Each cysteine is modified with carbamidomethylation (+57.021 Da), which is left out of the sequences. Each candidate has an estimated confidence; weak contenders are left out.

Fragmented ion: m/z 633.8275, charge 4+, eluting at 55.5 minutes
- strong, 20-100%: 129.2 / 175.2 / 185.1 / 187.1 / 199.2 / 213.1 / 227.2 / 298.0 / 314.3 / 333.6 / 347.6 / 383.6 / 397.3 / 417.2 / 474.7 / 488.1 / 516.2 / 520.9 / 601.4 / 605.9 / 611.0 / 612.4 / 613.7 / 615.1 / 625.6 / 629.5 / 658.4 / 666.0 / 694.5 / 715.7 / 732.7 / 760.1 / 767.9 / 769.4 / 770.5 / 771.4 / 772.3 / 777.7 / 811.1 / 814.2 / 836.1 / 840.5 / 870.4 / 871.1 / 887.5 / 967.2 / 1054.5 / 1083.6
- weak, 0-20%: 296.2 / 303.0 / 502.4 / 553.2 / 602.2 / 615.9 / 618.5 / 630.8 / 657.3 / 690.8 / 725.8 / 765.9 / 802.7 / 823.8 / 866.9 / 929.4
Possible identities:
1. EGRDHVVLYGWHPVSQALANAGR: 0.99
Intensity explained: 32%
Measured neutral mass: 2531.281 Da
Stretches of unproven order: E1-G2, R3-H5, G10-W11, P13-V14, Q16-A17, N20-A21
Marked peaks: 175.2: y1, 187.1: b2, 298.0: b5 2+, 347.6: b6 2+, 397.3: b7 2+, 417.2: y4, 488.1: y5, 601.4: y6, 611.0: y12 2+, 629.5: p-H2O 4+, 657.3: b11 2+, 694.5: b6, 725.8: b12 2+, 732.7: y14 2+, 767.9: b21 3+, 814.2: y15 2+, 823.8: b14 2+, 866.9: b15 2+, 870.4: y16 2+, 887.5: y9, 1083.6: y11

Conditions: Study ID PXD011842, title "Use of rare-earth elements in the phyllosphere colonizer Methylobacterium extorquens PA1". The sample was obtained from Methylorubrum extorquens PA1. The proteins underwent trypsin digestion. Spectra were acquired by HCD fragmentation; the instrument was Orbitrap Fusion. Expect fragment mass errors of up to 0.5 m/z.